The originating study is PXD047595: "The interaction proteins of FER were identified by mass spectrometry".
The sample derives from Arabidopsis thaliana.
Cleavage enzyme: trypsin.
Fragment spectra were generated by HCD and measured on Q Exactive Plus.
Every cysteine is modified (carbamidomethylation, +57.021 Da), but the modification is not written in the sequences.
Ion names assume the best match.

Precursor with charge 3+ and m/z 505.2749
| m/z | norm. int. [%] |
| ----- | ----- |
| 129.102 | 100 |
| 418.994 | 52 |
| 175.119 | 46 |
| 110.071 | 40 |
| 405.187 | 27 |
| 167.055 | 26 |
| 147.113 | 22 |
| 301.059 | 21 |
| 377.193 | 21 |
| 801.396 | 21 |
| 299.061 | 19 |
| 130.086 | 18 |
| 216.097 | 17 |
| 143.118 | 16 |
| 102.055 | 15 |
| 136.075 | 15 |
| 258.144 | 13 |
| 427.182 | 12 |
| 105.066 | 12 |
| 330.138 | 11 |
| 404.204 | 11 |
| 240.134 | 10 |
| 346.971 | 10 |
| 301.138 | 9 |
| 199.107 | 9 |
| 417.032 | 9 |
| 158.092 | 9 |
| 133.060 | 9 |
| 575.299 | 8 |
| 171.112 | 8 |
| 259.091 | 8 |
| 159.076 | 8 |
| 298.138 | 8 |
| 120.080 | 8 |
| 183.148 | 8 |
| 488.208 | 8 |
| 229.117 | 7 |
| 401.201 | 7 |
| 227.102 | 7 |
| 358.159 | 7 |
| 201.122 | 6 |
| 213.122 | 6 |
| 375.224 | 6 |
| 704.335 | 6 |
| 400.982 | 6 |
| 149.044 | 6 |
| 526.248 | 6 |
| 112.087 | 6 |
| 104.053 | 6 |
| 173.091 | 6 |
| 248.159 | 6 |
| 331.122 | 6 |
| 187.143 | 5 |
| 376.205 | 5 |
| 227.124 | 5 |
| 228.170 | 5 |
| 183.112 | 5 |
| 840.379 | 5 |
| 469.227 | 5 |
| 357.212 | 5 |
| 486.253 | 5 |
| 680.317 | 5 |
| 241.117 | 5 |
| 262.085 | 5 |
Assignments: 147.113 y1 +K | 375.224 y3 +VE | 575.299 y5 +AE | 704.335 y6 +E | 801.396 y7 +P | 401.201 y7(2+) | 258.144 b2 +KE | 486.253 b4 +EV | 357.212 b6(2+) +VK | 129.102 y1-18 | 130.086 y1-17 | 240.134 b2-18 | 241.117 b2-17 | 469.227 b4-17 | 102.055 imm(E)
Sequence: KEEVVKPEAEVEK
Certainty: 0.99
Could also be: none close
Modified residues: none; Intensity explained: 30%; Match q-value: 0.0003; Precursor neutral mass: 1512.803 Da; Order not shown by the fragments: K1-E2, E3-V4, V5-K6, A9-E10, V11-E12